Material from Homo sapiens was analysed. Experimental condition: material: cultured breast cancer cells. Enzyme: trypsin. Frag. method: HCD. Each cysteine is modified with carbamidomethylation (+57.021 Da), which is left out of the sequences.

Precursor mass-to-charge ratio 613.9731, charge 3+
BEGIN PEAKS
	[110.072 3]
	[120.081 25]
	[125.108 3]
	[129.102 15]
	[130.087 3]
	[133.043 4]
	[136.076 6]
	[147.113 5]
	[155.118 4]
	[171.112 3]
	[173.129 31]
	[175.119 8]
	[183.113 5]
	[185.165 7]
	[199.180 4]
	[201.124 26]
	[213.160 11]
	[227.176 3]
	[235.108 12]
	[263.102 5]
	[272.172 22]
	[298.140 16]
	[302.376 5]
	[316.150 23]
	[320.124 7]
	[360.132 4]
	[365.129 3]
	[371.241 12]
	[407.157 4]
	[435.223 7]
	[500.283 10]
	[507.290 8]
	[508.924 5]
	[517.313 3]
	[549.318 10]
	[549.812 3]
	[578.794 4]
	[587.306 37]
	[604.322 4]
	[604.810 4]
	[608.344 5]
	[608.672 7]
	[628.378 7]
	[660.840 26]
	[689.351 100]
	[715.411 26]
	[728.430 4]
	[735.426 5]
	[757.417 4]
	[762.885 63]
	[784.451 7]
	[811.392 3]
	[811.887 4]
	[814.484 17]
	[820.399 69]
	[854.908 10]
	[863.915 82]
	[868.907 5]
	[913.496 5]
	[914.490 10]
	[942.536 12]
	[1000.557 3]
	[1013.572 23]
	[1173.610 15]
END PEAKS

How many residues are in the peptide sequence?
16 residues in total.

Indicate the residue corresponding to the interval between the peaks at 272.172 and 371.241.
The interval measures 99.069 and matches valine (V), residue mass 99.068.

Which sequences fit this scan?
LSDFGFCAQVSKEVPR
Confidence in the match: 0.99

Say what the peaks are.
175.119,y1+
272.172,y2+
371.241,y3+
500.283,y4+
628.378,y5+
715.411,y6+
814.484,y7+
942.536,y8+
1013.572,y9+
507.290,y9++
1173.610,y10+
587.306,y10++
660.840,y11++
689.351,y12++
762.885,y13++
508.924,y13+++
820.399,y14++
863.915,y15++
201.124,b2+
316.150,b3+
578.794,y10-NH3++
811.392,y14-H2O++
811.887,y14-NH3++
854.908,y15-H2O++
183.113,b2-H2O+
298.140,b3-H2O+
173.129,a2+
235.108,internal DF-CO
263.102,internal DF
320.124,internal DFG
360.132,internal CAQ
365.129,internal GFC
407.157,internal SDFG
120.081,immonium F
133.043,immonium C(cam)